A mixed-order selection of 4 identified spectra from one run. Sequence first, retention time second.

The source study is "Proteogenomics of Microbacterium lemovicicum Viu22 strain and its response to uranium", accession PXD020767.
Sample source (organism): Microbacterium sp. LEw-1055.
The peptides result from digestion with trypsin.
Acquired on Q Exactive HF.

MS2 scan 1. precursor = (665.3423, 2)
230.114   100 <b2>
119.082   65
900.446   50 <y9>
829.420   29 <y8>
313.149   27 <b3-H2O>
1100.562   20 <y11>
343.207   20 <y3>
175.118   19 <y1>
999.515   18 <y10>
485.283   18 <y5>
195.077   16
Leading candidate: TQTVATQDAAPAR
Est. probability: 99%
Other candidates: none
Eluted at 20.9 min

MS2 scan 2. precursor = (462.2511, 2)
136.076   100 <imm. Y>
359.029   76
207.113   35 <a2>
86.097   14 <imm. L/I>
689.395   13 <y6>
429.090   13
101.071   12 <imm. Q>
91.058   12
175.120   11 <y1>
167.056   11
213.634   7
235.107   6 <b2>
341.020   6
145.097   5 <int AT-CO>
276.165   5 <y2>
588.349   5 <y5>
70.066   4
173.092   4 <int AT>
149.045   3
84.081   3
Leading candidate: YATAQITR
Est. probability: 99%
Other candidates: none
Eluted at 26.1 min

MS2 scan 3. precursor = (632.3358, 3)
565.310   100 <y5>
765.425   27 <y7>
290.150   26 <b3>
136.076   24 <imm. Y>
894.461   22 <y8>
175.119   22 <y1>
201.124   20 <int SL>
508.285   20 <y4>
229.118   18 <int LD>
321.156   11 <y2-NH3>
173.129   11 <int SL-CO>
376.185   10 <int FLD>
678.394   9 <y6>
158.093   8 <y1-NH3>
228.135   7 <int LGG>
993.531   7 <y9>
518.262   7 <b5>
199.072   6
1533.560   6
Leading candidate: AAFLDLGDVVESLGGLYR
Est. probability: 99%
Other candidates: none
Eluted at 144.7 min

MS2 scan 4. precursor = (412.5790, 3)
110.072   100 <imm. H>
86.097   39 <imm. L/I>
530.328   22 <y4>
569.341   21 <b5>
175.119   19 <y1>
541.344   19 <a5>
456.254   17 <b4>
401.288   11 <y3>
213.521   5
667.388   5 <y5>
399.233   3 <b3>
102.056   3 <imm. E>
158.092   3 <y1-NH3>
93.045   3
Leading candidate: RLEGIHELIR
Est. probability: 99%
Other candidates: none
Eluted at 46.5 min